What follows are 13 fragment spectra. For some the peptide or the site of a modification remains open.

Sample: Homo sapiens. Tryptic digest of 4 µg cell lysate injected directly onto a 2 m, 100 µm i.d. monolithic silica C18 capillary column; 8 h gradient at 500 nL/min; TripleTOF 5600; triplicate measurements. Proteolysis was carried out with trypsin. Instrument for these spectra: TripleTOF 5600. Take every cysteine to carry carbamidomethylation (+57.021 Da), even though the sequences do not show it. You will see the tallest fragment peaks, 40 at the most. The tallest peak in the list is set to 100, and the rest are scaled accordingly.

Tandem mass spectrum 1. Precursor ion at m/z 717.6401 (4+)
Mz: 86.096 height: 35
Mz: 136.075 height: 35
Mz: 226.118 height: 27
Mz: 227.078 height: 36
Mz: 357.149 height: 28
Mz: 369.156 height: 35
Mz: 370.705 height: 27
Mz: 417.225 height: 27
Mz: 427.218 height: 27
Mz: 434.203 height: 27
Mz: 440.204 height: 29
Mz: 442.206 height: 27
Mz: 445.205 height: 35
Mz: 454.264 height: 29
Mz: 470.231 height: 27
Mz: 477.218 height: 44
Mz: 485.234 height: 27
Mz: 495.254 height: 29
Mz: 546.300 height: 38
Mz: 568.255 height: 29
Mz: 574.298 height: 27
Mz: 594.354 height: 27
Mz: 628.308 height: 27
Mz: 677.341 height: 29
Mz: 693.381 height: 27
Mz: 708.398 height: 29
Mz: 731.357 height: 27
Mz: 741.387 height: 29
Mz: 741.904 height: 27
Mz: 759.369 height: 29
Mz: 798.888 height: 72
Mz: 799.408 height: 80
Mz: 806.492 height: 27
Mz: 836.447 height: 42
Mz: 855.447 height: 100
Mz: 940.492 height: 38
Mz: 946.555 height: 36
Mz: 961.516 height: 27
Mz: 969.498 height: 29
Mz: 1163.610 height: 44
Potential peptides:
#1 SLSALSAYHTGLIAPMKIRTEAPGNLR - 60%
Ions assigned:
imm(L/I) 86.096
imm(Y) 136.075
b5-H2O 454.264
b14 2+ 693.381
b15 2+ 741.904

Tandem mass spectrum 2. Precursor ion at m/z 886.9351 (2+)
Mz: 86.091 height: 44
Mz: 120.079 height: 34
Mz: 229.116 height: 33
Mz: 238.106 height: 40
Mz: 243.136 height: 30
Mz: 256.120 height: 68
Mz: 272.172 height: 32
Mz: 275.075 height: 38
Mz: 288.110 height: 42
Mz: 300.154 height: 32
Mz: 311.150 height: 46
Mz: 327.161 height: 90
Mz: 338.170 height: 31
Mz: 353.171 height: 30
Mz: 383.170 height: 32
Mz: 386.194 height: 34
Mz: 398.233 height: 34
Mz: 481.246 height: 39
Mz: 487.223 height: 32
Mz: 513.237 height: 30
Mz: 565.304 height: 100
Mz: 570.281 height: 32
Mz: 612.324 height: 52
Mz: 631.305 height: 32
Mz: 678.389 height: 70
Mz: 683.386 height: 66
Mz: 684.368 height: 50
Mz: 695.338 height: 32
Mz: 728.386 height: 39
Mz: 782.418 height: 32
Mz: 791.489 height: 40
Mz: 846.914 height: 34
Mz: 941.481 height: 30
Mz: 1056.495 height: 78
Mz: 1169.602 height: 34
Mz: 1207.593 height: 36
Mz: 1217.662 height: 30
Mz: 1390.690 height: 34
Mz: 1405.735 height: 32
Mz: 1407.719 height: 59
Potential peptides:
#1 EVLMMLDNYVRDFK - 90%
Elemental formula: C79H125N19O23S2 | Calculated mass: 1771.8637 Da | Protein match: S phase cyclin A-associated protein in the endoplasmic reticulum (SCAPER, Q9BY12)
Ions assigned:
imm(F) 120.079
b2 229.116
y4 565.304
y7 941.481
y8 1056.495
y9 1169.602

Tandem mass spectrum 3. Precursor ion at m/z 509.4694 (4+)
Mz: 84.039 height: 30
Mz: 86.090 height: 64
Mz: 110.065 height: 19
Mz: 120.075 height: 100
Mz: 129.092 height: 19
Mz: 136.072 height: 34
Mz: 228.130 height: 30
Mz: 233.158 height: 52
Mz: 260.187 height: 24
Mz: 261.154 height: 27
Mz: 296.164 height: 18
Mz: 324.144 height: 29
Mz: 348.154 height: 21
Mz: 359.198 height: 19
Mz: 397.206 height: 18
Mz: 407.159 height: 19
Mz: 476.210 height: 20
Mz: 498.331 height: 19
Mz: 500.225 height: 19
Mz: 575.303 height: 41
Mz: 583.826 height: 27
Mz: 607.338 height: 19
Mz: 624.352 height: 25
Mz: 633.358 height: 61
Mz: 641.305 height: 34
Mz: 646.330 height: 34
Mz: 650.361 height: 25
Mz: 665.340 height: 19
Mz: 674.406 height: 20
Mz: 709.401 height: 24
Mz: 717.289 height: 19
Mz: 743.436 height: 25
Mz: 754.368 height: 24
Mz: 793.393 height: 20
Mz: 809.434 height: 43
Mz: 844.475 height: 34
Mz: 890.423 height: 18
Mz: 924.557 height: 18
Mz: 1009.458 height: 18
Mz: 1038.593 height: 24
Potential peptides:
#1 SENQEFYQDTFGQQWK - 60%
Ions assigned:
y6 2+ 397.206
y5 646.330
b6-H2O 717.289
y6 793.393
y8 1009.458

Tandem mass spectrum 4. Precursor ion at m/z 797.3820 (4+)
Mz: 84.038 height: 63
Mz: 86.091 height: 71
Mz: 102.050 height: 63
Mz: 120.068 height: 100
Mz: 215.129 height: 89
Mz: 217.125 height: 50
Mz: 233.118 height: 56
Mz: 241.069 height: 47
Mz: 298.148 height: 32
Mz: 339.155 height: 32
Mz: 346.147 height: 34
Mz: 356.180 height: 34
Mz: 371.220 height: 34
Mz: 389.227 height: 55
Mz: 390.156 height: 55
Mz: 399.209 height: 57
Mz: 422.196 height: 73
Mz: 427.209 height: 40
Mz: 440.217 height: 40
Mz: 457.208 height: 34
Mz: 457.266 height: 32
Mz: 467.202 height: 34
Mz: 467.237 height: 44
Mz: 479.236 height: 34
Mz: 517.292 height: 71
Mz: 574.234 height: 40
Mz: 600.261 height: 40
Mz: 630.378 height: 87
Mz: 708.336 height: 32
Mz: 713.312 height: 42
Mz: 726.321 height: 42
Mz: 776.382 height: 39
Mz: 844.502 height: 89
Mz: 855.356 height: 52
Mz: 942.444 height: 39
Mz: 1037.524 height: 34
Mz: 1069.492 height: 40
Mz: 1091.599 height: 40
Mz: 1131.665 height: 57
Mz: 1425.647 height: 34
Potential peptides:
#1 ELNTLCSELHVEPFQEEGETTILQLEK - 60%
Ions assigned:
b4-H2O 440.217
y4 517.292
y5 630.378
y7 844.502
b12 1425.647

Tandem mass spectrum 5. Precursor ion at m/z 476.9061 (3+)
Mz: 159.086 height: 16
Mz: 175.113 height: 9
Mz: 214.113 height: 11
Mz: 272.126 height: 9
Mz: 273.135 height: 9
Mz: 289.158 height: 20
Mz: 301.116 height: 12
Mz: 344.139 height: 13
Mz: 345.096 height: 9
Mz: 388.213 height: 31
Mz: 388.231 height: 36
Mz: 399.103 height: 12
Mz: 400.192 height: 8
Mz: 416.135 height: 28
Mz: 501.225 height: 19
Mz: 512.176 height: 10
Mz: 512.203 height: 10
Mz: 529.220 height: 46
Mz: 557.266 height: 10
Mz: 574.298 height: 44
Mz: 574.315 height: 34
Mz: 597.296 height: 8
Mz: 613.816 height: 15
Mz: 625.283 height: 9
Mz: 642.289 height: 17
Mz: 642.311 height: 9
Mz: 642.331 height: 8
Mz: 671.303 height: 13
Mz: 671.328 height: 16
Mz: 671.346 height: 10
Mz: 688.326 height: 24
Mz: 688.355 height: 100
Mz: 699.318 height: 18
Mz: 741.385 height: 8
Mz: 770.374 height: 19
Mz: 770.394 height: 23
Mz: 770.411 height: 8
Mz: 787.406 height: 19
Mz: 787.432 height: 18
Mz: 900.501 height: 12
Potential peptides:
#1 ANDDIIVNWVNR - 99%
Elemental formula: C62H97N19O20 | Calculated mass: 1427.7157 Da | Protein match: Plastin-3 (PLS3, P13797)
Ions assigned:
y2 289.158
b3 301.116
y3 388.231
b4 416.135
b5-NH3 512.203
b5 529.220
y4 574.315
y10-NH3 2+ 613.816
b6-NH3 625.283
b6 642.311
y5-NH3 671.328
y5 688.355
b7 741.385
y6-NH3 770.394
y6 787.432
y7 900.501

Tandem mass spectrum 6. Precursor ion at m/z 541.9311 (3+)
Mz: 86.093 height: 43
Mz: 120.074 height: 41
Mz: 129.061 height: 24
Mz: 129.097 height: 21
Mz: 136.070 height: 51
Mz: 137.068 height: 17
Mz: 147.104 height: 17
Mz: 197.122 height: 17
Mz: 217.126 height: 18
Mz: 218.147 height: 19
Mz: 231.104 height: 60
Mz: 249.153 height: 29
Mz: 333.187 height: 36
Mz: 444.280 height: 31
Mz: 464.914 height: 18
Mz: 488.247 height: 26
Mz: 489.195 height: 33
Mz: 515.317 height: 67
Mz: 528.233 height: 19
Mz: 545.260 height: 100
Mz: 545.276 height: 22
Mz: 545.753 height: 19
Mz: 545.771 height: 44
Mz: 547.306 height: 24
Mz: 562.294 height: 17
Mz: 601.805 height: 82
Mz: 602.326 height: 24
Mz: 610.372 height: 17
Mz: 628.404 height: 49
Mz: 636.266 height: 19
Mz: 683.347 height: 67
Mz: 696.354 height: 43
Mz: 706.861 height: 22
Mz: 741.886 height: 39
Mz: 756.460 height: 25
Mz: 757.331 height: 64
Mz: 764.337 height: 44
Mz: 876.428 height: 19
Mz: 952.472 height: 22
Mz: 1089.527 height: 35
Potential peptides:
#1 [-17.0265]-QFYINVEREEWK - 99%
Elemental formula: C76H106N18O22 | Calculated mass: 1622.7729 Da
Ions assigned:
y2 333.187
y7 2+ 488.247
y8 2+ 545.276
y9 2+ 601.805
y10 2+ 683.347
y6 876.428
y8 1089.527

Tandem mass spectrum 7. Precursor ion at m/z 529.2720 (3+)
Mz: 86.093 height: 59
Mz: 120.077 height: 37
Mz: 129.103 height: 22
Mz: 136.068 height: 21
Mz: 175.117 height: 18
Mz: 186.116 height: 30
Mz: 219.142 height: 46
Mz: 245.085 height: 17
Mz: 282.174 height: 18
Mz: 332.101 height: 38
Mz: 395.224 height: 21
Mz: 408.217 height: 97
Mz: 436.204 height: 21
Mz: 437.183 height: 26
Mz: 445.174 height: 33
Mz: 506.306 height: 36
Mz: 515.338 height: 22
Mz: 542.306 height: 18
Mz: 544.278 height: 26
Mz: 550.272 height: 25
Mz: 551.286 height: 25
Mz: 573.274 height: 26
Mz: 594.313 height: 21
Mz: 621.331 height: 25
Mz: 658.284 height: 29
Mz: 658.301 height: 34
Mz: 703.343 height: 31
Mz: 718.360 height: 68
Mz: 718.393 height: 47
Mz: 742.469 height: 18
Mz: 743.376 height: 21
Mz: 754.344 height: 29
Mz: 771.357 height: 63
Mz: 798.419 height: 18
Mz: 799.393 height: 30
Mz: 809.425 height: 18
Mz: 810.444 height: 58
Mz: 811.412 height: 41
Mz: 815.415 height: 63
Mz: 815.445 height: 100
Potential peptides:
#1 NVLCGNIPPDLFAR - 90%
Elemental formula: C70H112N20O20S | Calculated mass: 1584.8082 Da | Protein match: Transcription elongation factor A protein 1 (TCEA1, P23193)
Ions assigned:
y1 175.117
int CGN 332.101
y7 2+ 408.217
y4 506.306
int PDLFA 544.278
y5 621.331
b6 658.301
y6 718.393
b7-NH3 754.344
y7-NH3 798.419
y7 815.445

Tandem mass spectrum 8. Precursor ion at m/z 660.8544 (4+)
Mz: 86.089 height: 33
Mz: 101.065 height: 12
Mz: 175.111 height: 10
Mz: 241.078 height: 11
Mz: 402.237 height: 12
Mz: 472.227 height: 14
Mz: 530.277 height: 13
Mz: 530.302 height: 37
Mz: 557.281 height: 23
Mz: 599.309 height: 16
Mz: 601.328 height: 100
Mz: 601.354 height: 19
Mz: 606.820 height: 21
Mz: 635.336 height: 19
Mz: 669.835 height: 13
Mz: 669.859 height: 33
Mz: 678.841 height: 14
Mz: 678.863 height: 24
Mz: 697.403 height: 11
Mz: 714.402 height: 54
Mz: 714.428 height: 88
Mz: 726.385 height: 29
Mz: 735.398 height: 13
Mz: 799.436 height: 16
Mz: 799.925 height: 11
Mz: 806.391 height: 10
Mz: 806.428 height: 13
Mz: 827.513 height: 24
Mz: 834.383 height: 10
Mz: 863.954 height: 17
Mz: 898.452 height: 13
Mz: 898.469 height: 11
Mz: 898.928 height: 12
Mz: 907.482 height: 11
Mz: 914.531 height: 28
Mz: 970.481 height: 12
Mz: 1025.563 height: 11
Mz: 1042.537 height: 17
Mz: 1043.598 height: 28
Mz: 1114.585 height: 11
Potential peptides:
#1 AEVQHQLHVAVGSLQESILAQVQR - 90%
Elemental formula: C114H190N36O36 | Calculated mass: 2639.4143 Da | Protein match: Enhancer of mRNA-decapping protein 4 (EDC4, Q6P2E9)
Ions assigned:
y4 530.302
b11 2+ 606.820
b12 2+ 635.336
b13-H2O 2+ 669.859
b13 2+ 678.863
y6-NH3 697.403
y6 714.428
b14-H2O 2+ 726.385
b14 2+ 735.398
b15 2+ 799.436
b7 806.428
y7 827.513
b16 2+ 863.954
b17-H2O 2+ 898.452
y8 914.531
y9-H2O 1025.563
b9 1042.537
y9 1043.598

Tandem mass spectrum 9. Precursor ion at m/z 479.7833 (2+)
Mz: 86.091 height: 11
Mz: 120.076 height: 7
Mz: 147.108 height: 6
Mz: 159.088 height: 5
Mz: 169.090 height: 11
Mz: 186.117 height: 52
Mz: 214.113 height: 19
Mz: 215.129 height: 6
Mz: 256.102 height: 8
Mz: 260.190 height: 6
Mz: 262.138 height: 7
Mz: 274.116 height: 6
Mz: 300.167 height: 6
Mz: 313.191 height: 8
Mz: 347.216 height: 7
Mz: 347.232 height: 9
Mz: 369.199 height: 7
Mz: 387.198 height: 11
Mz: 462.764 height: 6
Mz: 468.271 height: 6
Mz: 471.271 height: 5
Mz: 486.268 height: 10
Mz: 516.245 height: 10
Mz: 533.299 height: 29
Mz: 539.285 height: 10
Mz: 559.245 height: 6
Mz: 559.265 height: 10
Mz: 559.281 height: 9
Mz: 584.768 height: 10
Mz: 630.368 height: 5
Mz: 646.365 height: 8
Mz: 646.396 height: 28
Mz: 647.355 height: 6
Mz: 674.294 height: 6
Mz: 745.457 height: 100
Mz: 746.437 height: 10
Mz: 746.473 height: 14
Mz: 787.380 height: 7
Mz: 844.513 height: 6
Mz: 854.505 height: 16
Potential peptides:
#1 NVVIWSIK - 98%
Elemental formula: C46H75N11O11 | Calculated mass: 957.5648 Da | Protein match: AP-1 complex subunit mu-2 (AP1M2, Q9Y6Q5)
Ions assigned:
b3 313.191
y3 347.232
prec-NH3 2+ 471.271
int VIWS 486.268
y4 533.299
y5 646.396
y6 745.457
y7 844.513

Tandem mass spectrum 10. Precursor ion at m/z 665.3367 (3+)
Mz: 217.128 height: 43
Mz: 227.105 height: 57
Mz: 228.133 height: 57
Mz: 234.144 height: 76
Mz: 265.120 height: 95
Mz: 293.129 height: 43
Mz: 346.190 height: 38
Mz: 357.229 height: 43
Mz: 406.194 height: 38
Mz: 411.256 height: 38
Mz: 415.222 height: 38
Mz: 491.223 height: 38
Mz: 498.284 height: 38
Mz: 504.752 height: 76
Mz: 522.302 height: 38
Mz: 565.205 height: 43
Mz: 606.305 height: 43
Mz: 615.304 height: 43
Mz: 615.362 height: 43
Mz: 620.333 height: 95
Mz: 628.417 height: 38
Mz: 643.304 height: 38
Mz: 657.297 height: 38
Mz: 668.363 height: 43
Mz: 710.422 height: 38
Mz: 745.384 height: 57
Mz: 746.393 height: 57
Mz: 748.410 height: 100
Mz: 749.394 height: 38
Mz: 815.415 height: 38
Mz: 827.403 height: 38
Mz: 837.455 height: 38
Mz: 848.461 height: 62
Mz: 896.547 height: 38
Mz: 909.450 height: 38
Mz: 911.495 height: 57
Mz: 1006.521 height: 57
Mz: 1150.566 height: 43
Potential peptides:
#1 EYLVPELSSEVQSLWSK - 90%
Elemental formula: C91H140N20O30 | Calculated mass: 1993.0044 Da | Protein match: Glutamyl-tRNA(Gln) amidotransferase subunit A, mitochondrial (QRSL1, Q9H0R6)
Ions assigned:
y2 234.144
a2 265.120
b3 406.194
y7-H2O 2+ 415.222
y5 620.333
y13 2+ 745.384
y6 748.410
y10 1150.566

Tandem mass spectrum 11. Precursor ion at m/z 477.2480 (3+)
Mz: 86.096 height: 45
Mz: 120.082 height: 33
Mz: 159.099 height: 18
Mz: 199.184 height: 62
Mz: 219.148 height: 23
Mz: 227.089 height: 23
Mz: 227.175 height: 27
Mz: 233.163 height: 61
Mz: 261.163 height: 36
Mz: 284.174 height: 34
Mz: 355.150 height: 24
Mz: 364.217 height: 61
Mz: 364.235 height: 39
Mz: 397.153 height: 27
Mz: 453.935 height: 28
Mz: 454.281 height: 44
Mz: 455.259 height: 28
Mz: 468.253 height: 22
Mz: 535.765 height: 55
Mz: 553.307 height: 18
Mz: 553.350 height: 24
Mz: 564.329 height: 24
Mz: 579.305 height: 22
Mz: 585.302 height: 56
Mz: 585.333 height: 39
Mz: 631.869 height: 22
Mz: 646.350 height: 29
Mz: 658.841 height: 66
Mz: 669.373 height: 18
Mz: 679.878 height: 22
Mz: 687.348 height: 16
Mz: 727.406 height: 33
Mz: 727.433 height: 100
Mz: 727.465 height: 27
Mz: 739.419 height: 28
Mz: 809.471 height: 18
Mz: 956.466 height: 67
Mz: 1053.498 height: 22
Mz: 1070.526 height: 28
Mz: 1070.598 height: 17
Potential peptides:
#1 IFVNGCWVGIHK - 99%
Elemental formula: C67H100N18O15S | Calculated mass: 1428.7336 Da | Protein match: DNA-directed RNA polymerase II subunit RPB2 (POLR2B, P30876)
Ions assigned:
imm(L/I) 86.096
imm(F) 120.082
a2 233.163
b2 261.163
y2 284.174
y4 454.281
y9 2+ 535.765
y5 553.350
y10 2+ 585.302
y11 2+ 658.841
y6 739.419
y8 956.466
y9-NH3 1053.498
y9 1070.526

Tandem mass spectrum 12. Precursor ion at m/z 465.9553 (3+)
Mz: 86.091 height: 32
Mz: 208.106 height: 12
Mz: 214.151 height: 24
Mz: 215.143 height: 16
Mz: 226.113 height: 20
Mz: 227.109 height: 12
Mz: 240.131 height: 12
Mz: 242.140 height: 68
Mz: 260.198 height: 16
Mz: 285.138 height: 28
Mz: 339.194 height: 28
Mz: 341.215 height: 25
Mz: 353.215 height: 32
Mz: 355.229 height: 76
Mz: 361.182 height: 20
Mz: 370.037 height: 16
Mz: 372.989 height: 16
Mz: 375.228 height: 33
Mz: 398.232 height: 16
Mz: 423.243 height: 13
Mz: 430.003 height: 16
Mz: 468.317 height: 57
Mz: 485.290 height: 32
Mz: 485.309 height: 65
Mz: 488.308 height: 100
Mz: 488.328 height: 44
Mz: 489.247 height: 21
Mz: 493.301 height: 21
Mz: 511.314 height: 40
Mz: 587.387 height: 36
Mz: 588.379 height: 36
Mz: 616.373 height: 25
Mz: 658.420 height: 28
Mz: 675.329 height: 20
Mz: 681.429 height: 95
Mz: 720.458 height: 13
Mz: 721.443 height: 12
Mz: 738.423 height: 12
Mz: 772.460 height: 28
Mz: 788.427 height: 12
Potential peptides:
#1 QGVLLLNAVLTVR - 99%
Elemental formula: C63H114N18O17 | Calculated mass: 1394.8609 Da | Protein match: Uracil-DNA glycosylase (UNG, P13051)
Ions assigned:
y3 375.228
b4 398.232
y4 488.328
b5-H2O 493.301
b5 511.314
y5 587.387
y6 658.420
y7 772.460

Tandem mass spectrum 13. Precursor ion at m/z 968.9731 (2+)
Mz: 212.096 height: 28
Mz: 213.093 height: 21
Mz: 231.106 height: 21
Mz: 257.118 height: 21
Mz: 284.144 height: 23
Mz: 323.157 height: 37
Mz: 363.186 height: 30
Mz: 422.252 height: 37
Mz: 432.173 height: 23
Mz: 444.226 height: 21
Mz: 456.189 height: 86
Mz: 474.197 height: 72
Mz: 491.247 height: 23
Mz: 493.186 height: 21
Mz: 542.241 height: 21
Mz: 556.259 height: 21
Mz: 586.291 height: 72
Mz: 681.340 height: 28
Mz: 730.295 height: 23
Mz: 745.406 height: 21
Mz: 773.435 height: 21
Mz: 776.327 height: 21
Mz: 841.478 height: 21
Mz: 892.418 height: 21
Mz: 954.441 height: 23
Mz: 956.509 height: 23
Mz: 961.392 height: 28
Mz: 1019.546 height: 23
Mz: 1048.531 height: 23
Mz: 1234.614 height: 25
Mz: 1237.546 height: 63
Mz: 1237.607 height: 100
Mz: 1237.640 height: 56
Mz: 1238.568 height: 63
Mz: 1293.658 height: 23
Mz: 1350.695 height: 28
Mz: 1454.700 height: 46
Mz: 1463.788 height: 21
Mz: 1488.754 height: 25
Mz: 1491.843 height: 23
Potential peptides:
#1 [-17.0265]-QFNTLIPWCLPHTGNR - 90%
Elemental formula: C88H129N25O23S | Calculated mass: 1935.9414 Da | Protein match: DNA (cytosine-5)-methyltransferase 1 (DNMT1, P26358)
Ions assigned:
b4-H2O 456.189
b4 474.197
y6 681.340
y8 954.441
y10 1237.607
y11 1350.695